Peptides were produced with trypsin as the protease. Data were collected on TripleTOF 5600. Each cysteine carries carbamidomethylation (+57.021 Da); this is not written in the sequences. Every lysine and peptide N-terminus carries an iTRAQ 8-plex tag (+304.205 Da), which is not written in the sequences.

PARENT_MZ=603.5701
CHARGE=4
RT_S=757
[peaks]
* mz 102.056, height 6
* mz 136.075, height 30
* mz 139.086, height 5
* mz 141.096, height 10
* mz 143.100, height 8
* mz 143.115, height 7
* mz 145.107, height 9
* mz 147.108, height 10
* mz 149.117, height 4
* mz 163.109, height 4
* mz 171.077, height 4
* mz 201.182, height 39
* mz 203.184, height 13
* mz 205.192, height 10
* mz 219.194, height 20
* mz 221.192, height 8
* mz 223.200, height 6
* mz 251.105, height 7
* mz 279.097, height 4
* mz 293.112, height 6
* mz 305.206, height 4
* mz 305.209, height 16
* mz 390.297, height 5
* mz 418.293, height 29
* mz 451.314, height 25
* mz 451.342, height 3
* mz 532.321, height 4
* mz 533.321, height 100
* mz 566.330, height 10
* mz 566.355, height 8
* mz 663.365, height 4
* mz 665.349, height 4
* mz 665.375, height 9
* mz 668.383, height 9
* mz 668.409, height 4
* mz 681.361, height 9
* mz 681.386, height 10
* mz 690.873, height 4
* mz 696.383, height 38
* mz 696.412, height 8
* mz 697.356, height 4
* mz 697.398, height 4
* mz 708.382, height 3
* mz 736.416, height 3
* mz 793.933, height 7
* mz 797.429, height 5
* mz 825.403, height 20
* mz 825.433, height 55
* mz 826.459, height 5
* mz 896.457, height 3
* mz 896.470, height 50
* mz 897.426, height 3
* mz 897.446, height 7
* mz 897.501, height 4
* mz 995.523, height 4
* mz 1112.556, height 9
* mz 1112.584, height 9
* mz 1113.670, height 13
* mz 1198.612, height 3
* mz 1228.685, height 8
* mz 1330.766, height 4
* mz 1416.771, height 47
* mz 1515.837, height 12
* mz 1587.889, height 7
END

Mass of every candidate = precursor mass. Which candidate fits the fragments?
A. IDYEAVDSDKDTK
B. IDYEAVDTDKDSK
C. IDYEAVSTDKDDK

The answer is C.

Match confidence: 0.99
Peak labels: y(1) (451.31) | y(2) (566.36) | y(3) (681.36) | y(4) (1113.67) | y(5) (1228.69) | y(6)++ (665.38) | y(7) (1416.77) | y(8) (1515.84) | y(9)++ (793.93) | y(12)+++ (665.35) | b(1) (418.29) | b(2) (533.32) | b(3) (696.38) | b(4) (825.43) | b(5) (896.47) | b(6) (995.52) | y(3)-H2O (663.37) | a(1) (390.30) | a(3) (668.38) | a(4) (797.43) | internal DY (279.10) | internal YE (293.11) | imm. E (102.06) | imm. Y (136.08) | whole tag (305.21)